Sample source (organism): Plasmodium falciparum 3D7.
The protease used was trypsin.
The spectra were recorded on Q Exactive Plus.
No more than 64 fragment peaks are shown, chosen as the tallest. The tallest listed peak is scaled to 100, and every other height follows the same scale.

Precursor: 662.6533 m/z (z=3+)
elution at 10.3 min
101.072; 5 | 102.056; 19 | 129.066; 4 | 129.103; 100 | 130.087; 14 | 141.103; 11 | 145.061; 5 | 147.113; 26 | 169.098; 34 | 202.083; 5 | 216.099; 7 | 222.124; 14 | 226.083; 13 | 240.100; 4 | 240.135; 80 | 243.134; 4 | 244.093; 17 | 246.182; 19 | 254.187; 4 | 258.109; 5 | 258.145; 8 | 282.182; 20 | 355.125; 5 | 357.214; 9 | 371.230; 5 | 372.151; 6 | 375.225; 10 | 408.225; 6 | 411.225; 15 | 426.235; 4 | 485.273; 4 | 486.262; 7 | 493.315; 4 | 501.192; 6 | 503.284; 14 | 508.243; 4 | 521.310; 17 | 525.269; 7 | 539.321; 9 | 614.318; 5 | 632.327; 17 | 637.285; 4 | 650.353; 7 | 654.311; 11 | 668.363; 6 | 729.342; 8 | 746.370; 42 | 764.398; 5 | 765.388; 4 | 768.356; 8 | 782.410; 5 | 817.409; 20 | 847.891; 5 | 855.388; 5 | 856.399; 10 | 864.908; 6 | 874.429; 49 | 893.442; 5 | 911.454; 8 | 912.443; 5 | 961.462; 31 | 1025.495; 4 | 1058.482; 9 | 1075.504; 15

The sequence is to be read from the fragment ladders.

The precursor ion (m/z 662.6533, charge 3+) has a neutral mass of 1984.938 Da.

For the y series, read from the C-terminus and start from water plus a proton (19.018):
y1 147.113: +128.095 = K
y2 246.182: +99.069 = V
y3 375.225: +129.043 = E
y4 503.284: +128.059 = Q
y5 632.327: +129.043 = E
y6 746.370: +114.043 = N
y7 817.409: +71.039 = A
y8 874.429: +57.020 = G
y9 961.462: +87.033 = S
y10 1075.504: +114.042 = N
How far from the last y ion to MH+? 910.44 = a stretch of undetermined residues

Take a proton (1.007) as the start and read the b series from the N-terminus:
b2 258.145: +257.138 = a gap that could be E + K, or R + T
b4 426.235: +168.090 = a gap that could be A + P
b5 539.321: +113.086 = L/I
b6 668.363: +129.042 = E
b7 782.410: +114.047 = N
b8 911.454: +129.044 = E
b9 1025.495: +114.041 = N

Putting the steps together: (257.138 Da)(168.090 Da)LENENSGANEQEVK. This is not a full sequence. Mass does not tell L from I, so L stands for either.

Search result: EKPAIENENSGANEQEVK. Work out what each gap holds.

EK weighs 257.138, for the gap of 257.138.
PA weighs 168.090, for the gap of 168.090.
Its calculated mass is 1984.934 Da, and the precursor gives 1984.938.

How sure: 0.99
Peak labels: 147.113 -> y1+, 246.182 -> y2+, 375.225 -> y3+, 503.284 -> y4+, 632.327 -> y5+, 746.370 -> y6+, 817.409 -> y7+, 874.429 -> y8+, 961.462 -> y9+, 1075.504 -> y10+, 864.908 -> y16++, 258.145 -> b2+, 426.235 -> b4+, 539.321 -> b5+, 668.363 -> b6+, 782.410 -> b7+, 911.454 -> b8+, 1025.495 -> b9+, 129.103 -> y1-H2O+, 130.087 -> y1-NH3+, 357.214 -> y3-H2O+, 485.273 -> y4-H2O+, 486.262 -> y4-NH3+, 614.318 -> y5-H2O+, 729.342 -> y6-NH3+, 1058.482 -> y10-NH3+, 240.135 -> b2-H2O+, 169.098 -> b3-H2O++, 408.225 -> b4-H2O+, 521.310 -> b5-H2O+, 650.353 -> b6-H2O+, 764.398 -> b7-H2O+, 893.442 -> b8-H2O+, 102.056 -> a1+, 129.066 -> int GA, 145.061 -> int SG, 202.083 -> int NS, 216.099 -> int SGA, 226.083 -> int EN-H2O, 240.100 -> int EQ-H2O, 243.134 -> int IE, 244.093 -> int EN, 258.109 -> int EQ, 282.182 -> int PAI, 372.151 -> int NEQ, 411.225 -> int PAIE, 501.192 -> int NEQE, 525.269 -> int PAIEN, 654.311 -> int PAIENE, 101.072 -> immonium Q